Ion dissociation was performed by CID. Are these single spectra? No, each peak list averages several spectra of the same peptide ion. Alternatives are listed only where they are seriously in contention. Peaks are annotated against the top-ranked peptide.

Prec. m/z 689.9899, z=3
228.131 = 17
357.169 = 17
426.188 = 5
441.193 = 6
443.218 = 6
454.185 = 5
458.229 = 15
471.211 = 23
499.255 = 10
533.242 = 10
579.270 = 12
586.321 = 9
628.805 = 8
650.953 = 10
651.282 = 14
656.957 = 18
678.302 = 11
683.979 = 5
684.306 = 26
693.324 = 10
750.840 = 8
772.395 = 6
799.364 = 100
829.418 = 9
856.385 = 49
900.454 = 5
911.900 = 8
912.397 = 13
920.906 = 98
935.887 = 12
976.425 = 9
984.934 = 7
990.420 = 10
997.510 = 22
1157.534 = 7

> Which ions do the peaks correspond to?
y4 458.229, y5 586.321, y6 772.395, y7 829.418, y8 900.454, y9 997.510, y9²⁺ 499.255, y10 1157.534, y10²⁺ 579.270, y11²⁺ 628.805, y12²⁺ 693.324, y13²⁺ 750.840, y14²⁺ 799.364, y15²⁺ 856.385, y16²⁺ 920.906, y17²⁺ 984.934, y17³⁺ 656.957, b2 228.131, b3 357.169, b4 471.211, y16-H2O²⁺ 911.900, y16-NH3²⁺ 912.397, y17-NH3²⁺ 976.425, b4-NH3 454.185, a4 443.218, precursor-H2O³⁺ 683.979, precursor-NH3³⁺ 684.306, internal PDEV 441.193

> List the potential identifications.
VQENPDEVC[Carbamidomethyl]PAGWKPGER (99%)